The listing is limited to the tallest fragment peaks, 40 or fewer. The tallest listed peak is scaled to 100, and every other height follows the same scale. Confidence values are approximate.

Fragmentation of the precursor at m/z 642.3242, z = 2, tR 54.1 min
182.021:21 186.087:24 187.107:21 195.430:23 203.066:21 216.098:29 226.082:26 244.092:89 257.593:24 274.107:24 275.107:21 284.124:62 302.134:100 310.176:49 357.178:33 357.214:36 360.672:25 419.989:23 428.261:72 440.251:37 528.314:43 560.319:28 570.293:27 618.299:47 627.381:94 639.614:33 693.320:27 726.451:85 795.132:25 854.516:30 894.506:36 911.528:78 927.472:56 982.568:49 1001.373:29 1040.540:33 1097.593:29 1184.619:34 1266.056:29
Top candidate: NEITEHHIYK [probable, 90%]
Elemental formula: C57H86N16O18; Monoisotopic mass: 1282.6306 Da; Bond coverage: 4 of 9; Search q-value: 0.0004; Protein: Rubrerythrin family protein (CT0830, Q8KE60)
Ions assigned:
mz,ion
244.09,b2+
927.47,y7+
310.18,y2+
1040.54,y8+
357.18,b3+
216.10,a2+
560.32,y4+
226.08,b2-H2O+

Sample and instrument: The sample was taken from Chlorobaculum tepidum TLS. Sample details: material: whole cell lysate; time: 40 hours post incubation. Protease for the digest: trypsin. Fragmented by HCD.